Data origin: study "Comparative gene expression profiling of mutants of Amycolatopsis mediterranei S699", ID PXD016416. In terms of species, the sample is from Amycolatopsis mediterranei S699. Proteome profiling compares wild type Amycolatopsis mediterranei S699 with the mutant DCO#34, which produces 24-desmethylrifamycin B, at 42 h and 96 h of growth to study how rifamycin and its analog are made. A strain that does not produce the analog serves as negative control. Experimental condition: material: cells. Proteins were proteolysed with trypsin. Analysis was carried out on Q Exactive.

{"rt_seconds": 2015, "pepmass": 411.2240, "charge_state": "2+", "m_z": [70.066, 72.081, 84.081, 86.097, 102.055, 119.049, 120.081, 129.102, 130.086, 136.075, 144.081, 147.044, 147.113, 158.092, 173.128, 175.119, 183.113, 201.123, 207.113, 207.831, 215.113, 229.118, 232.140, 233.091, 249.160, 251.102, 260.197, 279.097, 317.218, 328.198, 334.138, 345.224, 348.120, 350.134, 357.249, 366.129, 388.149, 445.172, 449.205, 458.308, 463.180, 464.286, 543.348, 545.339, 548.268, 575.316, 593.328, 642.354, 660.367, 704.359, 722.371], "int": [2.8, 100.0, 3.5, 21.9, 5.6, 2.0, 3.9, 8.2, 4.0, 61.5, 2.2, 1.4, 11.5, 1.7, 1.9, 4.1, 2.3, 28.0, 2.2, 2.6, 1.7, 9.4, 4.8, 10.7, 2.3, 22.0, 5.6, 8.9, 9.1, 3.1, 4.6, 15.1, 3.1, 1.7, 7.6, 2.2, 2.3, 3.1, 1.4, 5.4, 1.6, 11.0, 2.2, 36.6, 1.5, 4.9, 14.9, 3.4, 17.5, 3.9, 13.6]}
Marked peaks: 147.113 (y1+ +K), 260.197 (y2+ +L), 317.218 (y3+ +G), 464.286 (y4+ +F), 593.328 (y5+ +E), 722.371 (y6+ +E), 229.118 (b2+ +VE), 129.102 (y1-H2O+), 130.086 (y1-NH3+), 575.316 (y5-H2O+), 704.359 (y6-H2O+), 201.123 (a2+), 334.138 (internal EFG), 463.180 (internal EEFG), 72.081 (imm. V), 84.081 (imm. K-NH3), 86.097 (imm. L/I), 102.055 (imm. E), 120.081 (imm. F)
Ranked matches:
* VEEFGLK | 99%
PTMs: none
Molecular formula: C38H60N8O12
Monoisotopic mass: 820.4331 Da
Mass error: +0.5 ppm
Intensity explained: 52%
From protein: Isocitrate dehydrogenase [NADP] (RAM_04255, A0A9R0U699)
Protein's organism: Amycolatopsis mediterranei
Residues the ladder does not order: none
Another precursor seems to contribute: YDSILGR, 2+, precursor 412.22. Ions: 175.119 (y1+), 232.140 (y2+), 279.097 (b2+), 345.224 (y3+), 366.129 (b3+), 458.308 (y4+), 545.339 (y5+), 660.367 (y6+)